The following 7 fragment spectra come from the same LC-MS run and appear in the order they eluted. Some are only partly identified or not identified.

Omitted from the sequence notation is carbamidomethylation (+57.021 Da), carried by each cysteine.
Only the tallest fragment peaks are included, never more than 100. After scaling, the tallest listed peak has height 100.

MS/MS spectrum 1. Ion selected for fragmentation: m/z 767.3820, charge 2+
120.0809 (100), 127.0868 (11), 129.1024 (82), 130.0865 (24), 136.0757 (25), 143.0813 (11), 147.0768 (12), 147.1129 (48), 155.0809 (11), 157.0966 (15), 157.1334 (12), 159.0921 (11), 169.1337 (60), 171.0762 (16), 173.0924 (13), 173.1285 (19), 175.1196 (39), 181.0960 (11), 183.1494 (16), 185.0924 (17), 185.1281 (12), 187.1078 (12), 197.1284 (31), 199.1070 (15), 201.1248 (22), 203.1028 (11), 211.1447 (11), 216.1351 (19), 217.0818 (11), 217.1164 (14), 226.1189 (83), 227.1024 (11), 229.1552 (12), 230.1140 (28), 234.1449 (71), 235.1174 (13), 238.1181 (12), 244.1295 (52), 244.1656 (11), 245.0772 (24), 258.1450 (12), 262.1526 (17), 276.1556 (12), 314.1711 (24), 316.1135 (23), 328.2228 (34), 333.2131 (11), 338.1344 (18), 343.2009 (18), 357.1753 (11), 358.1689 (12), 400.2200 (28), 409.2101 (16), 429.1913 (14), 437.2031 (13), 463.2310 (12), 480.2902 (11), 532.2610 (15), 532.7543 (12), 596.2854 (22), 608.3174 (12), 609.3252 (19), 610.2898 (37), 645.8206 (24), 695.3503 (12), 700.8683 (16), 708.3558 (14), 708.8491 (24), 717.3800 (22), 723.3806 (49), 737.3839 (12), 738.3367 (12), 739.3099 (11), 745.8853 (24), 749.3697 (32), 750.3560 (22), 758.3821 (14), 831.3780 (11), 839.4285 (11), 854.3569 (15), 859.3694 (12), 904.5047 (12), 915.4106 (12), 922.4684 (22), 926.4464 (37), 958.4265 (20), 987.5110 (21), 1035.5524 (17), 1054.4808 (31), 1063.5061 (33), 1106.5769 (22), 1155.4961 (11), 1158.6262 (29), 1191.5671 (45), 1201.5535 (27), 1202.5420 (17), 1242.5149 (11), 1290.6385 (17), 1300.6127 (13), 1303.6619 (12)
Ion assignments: 120.0809 immonium F; 129.1024 y1-H2O+; 130.0865 y1-NH3+; 147.1129 y1+; 216.1351 a2+; 217.1164 y2-NH3+; 226.1189 b2-H2O+; 234.1449 y2+; 244.1295 b2+; 333.2131 y3+; 343.2009 b3+; 400.2200 b4+; 480.2902 y4+; 532.2610 y9++; 596.2854 y11++; 608.3174 b6+; 609.3252 y5+; 645.8206 y12++; 695.3503 b7+; 758.3821 precursor-H2O++; 839.4285 y7+; 926.4464 y8+; 1054.4808 b10+; 1063.5061 y9+; 1191.5671 y11+; 1201.5535 b11+; 1290.6385 y12+; 1300.6127 b12+
Plausible peptides:
  [Carbamyl]-SIVGAHSTEEFVSK | strong, 85%
Protein match: 6-phosphogluconate dehydrogenase, decarboxylating (GND1, A0ABP0C6B0)
Position in protein: 53-66

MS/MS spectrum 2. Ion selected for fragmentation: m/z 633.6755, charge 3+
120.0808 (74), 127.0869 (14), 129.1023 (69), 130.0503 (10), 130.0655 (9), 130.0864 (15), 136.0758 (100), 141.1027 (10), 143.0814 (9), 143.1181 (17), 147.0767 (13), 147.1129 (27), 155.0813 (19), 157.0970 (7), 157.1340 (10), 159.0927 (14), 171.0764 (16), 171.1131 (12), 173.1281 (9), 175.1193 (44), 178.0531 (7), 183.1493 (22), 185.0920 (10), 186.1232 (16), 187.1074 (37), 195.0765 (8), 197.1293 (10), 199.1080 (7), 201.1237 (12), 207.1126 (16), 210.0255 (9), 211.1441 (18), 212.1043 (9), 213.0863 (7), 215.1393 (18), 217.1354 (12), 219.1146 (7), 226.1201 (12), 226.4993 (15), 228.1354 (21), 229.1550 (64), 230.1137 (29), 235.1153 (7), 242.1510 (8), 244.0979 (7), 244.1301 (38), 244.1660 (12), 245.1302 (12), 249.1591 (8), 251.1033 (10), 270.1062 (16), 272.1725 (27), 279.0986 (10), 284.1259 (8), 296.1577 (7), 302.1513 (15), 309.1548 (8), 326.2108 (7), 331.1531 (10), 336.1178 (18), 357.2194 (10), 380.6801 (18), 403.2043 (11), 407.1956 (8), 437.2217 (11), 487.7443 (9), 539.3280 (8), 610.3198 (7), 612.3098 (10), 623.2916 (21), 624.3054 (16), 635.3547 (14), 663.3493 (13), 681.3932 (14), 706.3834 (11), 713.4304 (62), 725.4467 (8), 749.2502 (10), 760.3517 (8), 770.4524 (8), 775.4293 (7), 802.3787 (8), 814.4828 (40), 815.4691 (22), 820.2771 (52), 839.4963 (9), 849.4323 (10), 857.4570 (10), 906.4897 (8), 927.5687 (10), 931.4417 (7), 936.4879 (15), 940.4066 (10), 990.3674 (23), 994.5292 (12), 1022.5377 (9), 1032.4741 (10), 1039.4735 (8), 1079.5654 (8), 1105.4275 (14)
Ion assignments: 159.0927 immonium W; 175.1193 y1+; 195.0765 b2-NH3+; 212.1043 b2+; 331.1531 b3-H2O+; 357.2194 y7++; 713.4304 y7+; 775.4293 y14++; 814.4828 y8+; 927.5687 y9+
Plausible peptides:
  NPHWVAEHITPASLAVR at M+1 | moderate, 65%

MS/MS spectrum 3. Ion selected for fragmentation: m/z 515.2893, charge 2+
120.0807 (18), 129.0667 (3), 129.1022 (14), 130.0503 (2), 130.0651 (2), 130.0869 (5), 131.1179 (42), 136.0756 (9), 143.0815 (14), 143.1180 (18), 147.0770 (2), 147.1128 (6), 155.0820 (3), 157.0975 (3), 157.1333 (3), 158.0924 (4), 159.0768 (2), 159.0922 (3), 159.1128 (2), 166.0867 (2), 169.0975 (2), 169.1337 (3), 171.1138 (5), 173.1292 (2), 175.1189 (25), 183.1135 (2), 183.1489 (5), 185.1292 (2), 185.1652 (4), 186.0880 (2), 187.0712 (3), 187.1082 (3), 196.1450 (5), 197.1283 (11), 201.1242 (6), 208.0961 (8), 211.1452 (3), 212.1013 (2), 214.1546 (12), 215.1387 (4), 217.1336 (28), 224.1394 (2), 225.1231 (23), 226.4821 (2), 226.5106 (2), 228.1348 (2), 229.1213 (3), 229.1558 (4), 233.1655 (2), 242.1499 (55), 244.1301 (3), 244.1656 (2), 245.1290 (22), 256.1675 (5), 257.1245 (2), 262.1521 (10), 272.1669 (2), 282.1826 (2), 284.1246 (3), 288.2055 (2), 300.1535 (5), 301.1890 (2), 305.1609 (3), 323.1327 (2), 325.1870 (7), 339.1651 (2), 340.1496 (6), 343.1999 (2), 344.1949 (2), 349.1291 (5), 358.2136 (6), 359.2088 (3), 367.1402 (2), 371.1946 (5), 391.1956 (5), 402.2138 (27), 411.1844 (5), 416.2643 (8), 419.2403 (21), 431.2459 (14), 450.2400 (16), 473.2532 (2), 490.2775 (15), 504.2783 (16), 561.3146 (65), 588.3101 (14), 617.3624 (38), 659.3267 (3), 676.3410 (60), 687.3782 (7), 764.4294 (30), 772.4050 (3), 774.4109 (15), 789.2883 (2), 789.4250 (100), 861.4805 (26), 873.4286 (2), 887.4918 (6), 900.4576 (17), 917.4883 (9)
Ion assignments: 143.0815 b1+; 158.0924 y1-NH3+; 175.1189 y1+; 256.1675 b2+; 325.1870 b3-H2O+; 343.1999 b3+; 344.1949 y7++; 416.2643 y4+; 588.3101 y6+; 687.3782 y7+; 774.4109 y8+; 887.4918 y9+
Plausible peptides:
  [Carbamyl]-VLSVGDGIAR | weak, 40%

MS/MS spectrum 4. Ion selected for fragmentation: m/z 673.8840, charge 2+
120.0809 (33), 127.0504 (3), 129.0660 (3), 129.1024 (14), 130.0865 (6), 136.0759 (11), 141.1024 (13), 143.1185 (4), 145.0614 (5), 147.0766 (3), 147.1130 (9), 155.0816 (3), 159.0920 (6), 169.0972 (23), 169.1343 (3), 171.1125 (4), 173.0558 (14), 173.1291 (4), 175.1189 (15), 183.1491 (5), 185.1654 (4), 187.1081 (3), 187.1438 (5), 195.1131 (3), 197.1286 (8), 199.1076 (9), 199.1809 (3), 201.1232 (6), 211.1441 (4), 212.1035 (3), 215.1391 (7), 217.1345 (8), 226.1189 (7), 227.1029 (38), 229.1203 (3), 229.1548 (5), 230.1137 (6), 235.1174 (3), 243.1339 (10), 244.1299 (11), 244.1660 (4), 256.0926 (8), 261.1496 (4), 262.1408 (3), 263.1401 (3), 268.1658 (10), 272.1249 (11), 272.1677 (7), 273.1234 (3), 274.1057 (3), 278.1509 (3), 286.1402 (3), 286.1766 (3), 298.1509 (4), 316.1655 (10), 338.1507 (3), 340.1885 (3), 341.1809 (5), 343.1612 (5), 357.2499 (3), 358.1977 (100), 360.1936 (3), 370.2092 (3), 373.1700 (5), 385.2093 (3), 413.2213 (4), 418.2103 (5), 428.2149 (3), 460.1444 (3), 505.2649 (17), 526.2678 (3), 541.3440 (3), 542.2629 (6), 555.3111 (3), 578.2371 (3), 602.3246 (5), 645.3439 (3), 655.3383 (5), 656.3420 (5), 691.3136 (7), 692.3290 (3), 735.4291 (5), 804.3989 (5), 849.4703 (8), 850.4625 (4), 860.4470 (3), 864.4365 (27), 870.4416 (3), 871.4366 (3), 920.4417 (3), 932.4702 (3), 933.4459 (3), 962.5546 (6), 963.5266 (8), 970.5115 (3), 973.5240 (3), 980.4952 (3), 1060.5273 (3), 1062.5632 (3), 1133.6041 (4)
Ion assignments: 145.0614 a1+; 173.0558 b1+; 175.1189 y1+; 244.1299 a2+; 272.1249 b2+; 385.2093 b3+; 541.3440 y5+; 735.4291 y7+; 849.4703 y8+; 962.5546 y9+
Plausible peptides:
  [Carbamyl]-EVLLNGHGLVPR | weak, 40%

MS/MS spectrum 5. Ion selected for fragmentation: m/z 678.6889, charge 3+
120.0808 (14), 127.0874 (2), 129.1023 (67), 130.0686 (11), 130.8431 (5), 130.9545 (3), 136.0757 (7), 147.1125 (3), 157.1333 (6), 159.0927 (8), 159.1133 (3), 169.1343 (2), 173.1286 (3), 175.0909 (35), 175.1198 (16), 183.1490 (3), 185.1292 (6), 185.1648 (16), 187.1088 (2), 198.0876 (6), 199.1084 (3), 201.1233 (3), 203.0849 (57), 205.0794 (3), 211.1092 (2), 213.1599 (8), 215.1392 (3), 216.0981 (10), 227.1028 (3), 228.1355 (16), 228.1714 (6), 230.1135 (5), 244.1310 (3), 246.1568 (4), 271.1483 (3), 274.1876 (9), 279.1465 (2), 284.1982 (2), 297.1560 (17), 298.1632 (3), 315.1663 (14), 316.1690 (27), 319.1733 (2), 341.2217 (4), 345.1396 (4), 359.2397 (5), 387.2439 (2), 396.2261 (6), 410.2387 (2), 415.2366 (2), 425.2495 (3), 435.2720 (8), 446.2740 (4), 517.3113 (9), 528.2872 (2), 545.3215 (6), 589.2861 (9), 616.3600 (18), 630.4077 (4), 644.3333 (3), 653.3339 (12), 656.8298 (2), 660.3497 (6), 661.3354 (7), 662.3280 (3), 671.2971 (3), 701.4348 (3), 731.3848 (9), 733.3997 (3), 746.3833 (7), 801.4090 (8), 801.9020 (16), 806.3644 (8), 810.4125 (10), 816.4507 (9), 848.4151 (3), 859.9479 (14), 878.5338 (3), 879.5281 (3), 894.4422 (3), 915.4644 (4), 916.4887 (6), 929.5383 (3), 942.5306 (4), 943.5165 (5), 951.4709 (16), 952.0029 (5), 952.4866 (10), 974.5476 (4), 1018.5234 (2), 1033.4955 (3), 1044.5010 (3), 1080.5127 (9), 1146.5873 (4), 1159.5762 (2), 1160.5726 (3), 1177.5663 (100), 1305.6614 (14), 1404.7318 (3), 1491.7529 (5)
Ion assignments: 175.1198 y1+; 198.0876 b2-H2O+; 216.0981 b2+; 246.1568 y2+; 446.2740 y4+; 517.3113 y5+; 701.4348 y7+; 816.4507 y8+; 929.5383 y9+
Plausible peptides:
  SQTQLNTTTELDALAVTAR at M+1 | moderate, 70%

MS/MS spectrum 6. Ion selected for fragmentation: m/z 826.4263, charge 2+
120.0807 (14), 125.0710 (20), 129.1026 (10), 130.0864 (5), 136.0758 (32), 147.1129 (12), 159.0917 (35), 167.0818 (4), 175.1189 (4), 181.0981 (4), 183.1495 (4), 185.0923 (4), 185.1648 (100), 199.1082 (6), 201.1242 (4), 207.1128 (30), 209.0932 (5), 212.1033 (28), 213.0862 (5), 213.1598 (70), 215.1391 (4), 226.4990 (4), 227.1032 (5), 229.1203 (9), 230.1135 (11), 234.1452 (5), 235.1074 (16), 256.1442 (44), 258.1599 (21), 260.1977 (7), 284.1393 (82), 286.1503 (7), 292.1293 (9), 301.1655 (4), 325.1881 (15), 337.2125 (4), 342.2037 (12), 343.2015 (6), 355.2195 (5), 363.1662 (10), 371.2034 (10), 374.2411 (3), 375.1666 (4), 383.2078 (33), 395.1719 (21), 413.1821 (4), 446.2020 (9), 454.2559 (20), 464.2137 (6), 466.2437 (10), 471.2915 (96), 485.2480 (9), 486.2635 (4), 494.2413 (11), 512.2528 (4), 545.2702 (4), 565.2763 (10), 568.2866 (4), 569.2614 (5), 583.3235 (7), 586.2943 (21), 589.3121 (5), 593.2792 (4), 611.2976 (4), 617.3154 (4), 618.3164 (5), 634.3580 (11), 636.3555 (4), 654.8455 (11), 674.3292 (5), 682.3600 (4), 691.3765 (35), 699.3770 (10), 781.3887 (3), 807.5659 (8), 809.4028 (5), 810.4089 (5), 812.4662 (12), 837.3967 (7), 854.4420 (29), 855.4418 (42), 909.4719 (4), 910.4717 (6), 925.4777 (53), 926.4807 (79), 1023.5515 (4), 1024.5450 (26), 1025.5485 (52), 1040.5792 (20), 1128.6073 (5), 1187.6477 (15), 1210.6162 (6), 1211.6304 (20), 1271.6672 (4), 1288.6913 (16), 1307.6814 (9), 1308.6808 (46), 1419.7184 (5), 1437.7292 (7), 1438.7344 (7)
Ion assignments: 120.0807 immonium F; 129.1026 y1-H2O+; 130.0864 y1-NH3+; 136.0758 immonium Y; 147.1129 y1+; 207.1128 a2+; 234.1452 y2+; 235.1074 b2+; 363.1662 b3+; 371.2034 y3+; 446.2020 b4-H2O+; 464.2137 b4+; 485.2480 y4+; 568.2866 y5-H2O+; 569.2614 y5-NH3+; 586.2943 y5+; 593.2792 b5-H2O+; 682.3600 y6-NH3+; 699.3770 y6+; 812.4662 y7+; 909.4719 y8-H2O+; 910.4717 y8-NH3+; 1023.5515 y9-NH3+; 1040.5792 y9+; 1187.6477 y10+; 1271.6672 y11-NH3+; 1288.6913 y11+
Plausible peptides:
  AYQTFIDLLTNHSK at M+1 | strong, 90%

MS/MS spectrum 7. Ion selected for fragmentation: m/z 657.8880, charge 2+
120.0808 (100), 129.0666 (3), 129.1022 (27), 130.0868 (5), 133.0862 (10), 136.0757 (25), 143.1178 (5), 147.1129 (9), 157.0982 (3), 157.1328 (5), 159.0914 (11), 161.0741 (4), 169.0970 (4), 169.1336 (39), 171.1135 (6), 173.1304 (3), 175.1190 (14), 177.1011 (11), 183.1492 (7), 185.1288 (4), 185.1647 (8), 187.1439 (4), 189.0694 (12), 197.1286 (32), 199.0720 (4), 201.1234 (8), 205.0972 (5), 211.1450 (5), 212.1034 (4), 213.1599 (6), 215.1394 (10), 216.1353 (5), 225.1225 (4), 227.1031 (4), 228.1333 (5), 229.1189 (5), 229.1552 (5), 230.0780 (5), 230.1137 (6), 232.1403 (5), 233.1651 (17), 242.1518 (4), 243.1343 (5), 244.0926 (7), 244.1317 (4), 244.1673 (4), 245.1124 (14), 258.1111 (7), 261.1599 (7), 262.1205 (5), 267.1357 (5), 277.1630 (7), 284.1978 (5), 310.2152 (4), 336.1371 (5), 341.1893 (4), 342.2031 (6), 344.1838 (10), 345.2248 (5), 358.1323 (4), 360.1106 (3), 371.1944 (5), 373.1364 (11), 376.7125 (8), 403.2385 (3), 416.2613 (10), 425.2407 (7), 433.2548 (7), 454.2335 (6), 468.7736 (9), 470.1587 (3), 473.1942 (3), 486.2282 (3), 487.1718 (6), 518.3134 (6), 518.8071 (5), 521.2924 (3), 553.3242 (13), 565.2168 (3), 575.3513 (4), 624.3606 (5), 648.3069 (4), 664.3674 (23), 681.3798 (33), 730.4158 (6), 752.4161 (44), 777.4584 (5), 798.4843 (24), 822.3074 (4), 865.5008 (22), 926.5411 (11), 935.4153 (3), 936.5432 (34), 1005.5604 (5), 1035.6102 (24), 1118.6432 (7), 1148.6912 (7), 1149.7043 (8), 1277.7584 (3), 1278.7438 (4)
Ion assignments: 129.1022 y1-H2O+; 130.0868 y1-NH3+; 136.0757 immonium Y; 147.1129 y1+; 169.1336 a2+; 197.1286 b2+; 216.1353 y2-H2O+; 310.2152 b3+; 425.2407 b4+; 454.2335 y4+; 664.3674 y6+; 777.4584 y7+; 1005.5604 y9+; 1118.6432 y10+
Plausible peptides:
  PVIDLLPLGYSK | strong, 85%

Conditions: The sample originates from Sporothrix sp. Peptides were generated by digestion with trypsin. How were the spectra acquired? On Orbitrap Exploris 480, using HCD.